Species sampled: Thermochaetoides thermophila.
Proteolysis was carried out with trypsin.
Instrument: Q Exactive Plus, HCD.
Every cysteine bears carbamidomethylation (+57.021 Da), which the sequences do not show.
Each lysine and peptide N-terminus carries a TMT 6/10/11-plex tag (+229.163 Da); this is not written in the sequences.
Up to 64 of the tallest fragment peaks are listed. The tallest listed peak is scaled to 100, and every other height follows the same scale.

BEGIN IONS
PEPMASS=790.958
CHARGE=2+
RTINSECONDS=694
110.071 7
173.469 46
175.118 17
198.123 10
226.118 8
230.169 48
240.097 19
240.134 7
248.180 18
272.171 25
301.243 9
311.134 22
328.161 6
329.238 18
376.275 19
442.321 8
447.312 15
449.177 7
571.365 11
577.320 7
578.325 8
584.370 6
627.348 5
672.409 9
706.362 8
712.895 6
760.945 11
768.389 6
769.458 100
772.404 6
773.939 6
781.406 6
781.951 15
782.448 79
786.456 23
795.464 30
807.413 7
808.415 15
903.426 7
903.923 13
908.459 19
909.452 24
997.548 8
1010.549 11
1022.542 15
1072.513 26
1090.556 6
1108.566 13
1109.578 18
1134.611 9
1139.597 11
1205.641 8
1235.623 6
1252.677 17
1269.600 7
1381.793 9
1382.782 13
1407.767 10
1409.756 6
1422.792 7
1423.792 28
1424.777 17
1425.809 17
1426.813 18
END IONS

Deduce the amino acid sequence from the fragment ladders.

The neutral mass is 1579.901 Da for the 2+ precursor at m/z 790.958.

Take water plus a proton (19.018) as the start and read the y series from the C-terminus:
y1 376.275: +357.257 = K(+229.16)
y2 447.312: +71.037 = A
y3 584.370: +137.058 = H
y5 795.464: +211.094 = perhaps N + P (order unknown)
y7 1010.549: +215.085 = perhaps N + T, or Q + S (order unknown)
y8 1139.597: +129.048 = E
y9 1252.677: +113.080 = L/I
Remainder from the last y ion to MH+: 328.23 = V with the terminal +229.16

The b series is read from the N-terminus and starts from a proton (1.007):
b1 329.238: +328.231 = V with the terminal +229.16
b2 442.321: +113.083 = L/I
b3 571.365: +129.044 = E
b4 672.409: +101.044 = T
b5 786.456: +114.047 = N
b7 997.548: +211.092 = perhaps N + P (order unknown)
b8 1134.611: +137.063 = H
b9 1205.641: +71.030 = A
End of the b ladder to MH+ - H2O: 357.26 = K(+229.16)

What the steps support is VLETN[211.092]HAK; they leave the rest open. Any L could be I.

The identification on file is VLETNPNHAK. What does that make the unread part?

211.092: PN, 211.096 by calculation
Whole peptide: calculated 1579.909 Da, measured 1579.901.

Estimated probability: 99%
Peak identities: 782.448 p-NH3(2+), 230.169 intact tag, 795.464 y5, 786.456 b5, 376.275 y1, 329.238 b1, 1252.677 y9, 447.312 y2, 781.951 p-H2O(2+), 571.365 b3, 1010.549 y7, 1139.597 y8, 1134.611 b8, 672.409 b4, 301.243 a1, 997.548 b7, 1205.641 b9, 442.321 b2, 110.071 imm H, 584.370 y3